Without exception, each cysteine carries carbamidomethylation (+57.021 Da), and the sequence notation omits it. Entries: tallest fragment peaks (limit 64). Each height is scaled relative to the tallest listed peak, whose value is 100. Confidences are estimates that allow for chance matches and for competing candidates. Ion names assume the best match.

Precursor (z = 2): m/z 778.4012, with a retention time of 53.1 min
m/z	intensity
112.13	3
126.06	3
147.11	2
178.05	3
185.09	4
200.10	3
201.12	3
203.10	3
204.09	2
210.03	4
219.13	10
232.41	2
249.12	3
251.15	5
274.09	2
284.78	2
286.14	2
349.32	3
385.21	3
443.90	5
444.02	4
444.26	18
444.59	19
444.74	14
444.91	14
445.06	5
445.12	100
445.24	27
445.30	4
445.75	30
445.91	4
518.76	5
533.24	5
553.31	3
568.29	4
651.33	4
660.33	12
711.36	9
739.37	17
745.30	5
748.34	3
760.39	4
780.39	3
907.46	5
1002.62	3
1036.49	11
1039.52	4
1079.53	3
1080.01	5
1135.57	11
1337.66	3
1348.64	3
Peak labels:
m/z 739.37: b7
m/z 660.33: b13-H2O++
m/z 1135.57: b11
m/z 1036.49: b10
m/z 219.13: y2
m/z 711.36: b14-NH3++
m/z 518.76: b10++
m/z 907.46: b9
m/z 568.29: b11++
m/z 1337.66: b13
m/z 553.31: b5
m/z 201.12: y2-H2O
Proposed peptide: REPAVGEPAEVTTTV
Reliability: fairly high, 85%
Alternative assignments: something unlisted, very low, 15%
Elemental formula: C66H110N18O25
Matched intensity: 22%
Bonds covered: 6 of 14
Protein: Intercellular adhesion molecule 1 (ICAM1, P05362)
Location: 159-173
Taxon: Homo sapiens
Specificity: one end was not made by the enzyme
Stretches of unproven order: R1-V5, G6-E7, P8-A9, T14-V15

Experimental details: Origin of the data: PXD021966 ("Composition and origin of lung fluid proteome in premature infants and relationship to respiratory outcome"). The sample was taken from Homo sapiens. The sample: material: tracheal aspirate; clinical group: intubated premature infant with lung injury. Digestion: trypsin. Instrument: Q Exactive, HCD.